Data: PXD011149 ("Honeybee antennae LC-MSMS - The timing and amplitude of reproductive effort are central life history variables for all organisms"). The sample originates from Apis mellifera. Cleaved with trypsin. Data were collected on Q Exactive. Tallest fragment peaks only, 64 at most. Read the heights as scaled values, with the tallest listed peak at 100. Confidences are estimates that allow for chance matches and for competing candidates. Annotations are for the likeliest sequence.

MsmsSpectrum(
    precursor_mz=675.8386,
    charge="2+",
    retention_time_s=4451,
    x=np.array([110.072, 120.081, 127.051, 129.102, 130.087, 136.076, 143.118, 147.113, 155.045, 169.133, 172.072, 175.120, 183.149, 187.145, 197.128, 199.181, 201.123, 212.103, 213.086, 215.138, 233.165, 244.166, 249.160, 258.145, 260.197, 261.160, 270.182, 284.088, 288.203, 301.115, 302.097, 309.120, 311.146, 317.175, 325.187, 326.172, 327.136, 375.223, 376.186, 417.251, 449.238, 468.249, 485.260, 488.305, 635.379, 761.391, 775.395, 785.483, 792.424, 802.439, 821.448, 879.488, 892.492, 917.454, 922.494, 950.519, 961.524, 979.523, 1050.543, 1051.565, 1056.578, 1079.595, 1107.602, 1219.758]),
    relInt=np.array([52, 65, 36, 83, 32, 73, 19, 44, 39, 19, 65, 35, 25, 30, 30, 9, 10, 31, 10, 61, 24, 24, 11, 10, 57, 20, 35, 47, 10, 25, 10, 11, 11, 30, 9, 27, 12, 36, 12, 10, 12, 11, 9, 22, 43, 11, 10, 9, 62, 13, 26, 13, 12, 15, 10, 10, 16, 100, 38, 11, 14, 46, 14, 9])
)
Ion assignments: y1 +K (147.113) | y2 +L (260.197) | y3 +D (375.223) | y4 +L (488.305) | y5 +F (635.379) | y6 +W (821.448) | y7 +T (922.494) | y8 +G (979.523) | y9 +A (1050.543) | b2 +GN (172.072) | b3 +E (301.115) | y1-H2O (129.102) | y1-NH3 (130.087) | y8-H2O (961.524) | b2-NH3 (155.045) | b3-NH3 (284.088) | internal FLD (376.186) | Imm-F (120.081)
Best match: GNEAGTWFLDLK
P(correct): 0.99
Mods: none
Molecular formula: C62H91N15O19
Monoisotopic mass: 1349.6616 Da
Share of listed intensity explained: 44%
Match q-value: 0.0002
Observed mass: 1349.663 Da
Stretches of unproven order: G1-N2